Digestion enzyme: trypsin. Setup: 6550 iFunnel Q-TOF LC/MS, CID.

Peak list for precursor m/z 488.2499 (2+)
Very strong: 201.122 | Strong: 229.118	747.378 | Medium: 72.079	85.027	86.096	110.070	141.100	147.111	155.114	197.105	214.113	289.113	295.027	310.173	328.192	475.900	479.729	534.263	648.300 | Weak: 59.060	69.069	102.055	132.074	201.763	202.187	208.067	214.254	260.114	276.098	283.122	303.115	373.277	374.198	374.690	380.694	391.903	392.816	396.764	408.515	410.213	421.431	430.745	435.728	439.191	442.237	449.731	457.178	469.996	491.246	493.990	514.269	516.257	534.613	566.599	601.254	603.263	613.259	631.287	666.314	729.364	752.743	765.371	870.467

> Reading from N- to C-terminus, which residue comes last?
Lysine (K)

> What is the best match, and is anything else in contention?
DIVNSHYK
Conf.: 95%

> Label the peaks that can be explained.
imm(V) 72.079
imm(L/I) 86.096
imm(H) 110.070
y1 147.111
a2 201.122
b2 229.118
y2 310.173
b3 328.192
y6^2 374.198
b4 442.237
precursor-NH3^2 479.729
y4-H2O 516.257
y4 534.263
y5-NH3 631.287
y5 648.300
b6 666.314
y6-H2O 729.364
y6 747.378

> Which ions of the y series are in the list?
y1, y2, y4, y5 and y6.